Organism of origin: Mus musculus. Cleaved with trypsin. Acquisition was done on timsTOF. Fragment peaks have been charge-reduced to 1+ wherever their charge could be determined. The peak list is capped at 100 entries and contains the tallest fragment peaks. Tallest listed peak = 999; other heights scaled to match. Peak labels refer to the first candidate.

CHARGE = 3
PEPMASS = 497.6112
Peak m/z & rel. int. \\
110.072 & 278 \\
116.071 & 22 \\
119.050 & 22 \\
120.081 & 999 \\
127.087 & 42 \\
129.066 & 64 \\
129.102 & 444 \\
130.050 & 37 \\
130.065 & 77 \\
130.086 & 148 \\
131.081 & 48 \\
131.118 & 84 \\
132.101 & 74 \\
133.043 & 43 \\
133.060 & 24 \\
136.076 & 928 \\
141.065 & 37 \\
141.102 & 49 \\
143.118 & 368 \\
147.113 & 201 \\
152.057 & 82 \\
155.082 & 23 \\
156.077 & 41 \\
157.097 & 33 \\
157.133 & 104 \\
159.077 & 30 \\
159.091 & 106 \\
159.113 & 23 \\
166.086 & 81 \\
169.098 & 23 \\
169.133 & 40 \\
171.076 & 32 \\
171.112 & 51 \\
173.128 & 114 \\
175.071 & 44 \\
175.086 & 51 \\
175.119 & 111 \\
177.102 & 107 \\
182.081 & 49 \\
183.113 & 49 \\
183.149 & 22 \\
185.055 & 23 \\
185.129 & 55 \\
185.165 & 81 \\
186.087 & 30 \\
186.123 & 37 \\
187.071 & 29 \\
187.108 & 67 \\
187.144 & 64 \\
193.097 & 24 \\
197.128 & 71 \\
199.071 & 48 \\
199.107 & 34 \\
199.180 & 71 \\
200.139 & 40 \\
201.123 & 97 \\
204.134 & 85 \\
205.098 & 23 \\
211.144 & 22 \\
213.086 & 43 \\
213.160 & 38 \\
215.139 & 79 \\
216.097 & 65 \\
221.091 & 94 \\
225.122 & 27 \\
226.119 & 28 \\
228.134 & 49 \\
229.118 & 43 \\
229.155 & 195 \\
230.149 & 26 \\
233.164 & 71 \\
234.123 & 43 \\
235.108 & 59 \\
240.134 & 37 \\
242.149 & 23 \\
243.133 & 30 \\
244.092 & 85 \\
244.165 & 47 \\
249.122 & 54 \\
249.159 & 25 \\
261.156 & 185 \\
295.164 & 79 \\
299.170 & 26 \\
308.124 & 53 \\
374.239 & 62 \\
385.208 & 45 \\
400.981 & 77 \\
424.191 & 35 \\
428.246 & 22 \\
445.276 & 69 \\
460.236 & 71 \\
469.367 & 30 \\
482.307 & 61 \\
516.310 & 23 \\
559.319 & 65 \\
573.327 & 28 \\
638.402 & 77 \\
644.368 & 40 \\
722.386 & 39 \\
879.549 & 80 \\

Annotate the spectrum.
129.102: y1-H2O
130.086: y1-NH3
131.081: y3++
136.076: Imm-Y
141.102: b2-H2O++
143.118: a1
147.113: y1
171.112: b1
186.123: y2-H2O
187.108: y2-NH3
204.134: y2
228.134: internal-LGG
242.149: internal-ALG
261.156: y3
299.170: internal-NAL
374.239: y4
428.246: b3
445.276: y5
559.319: y6
722.386: y7

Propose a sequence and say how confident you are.
* [Carbamidomethyl]-LKEVLEYNALGGK (strong)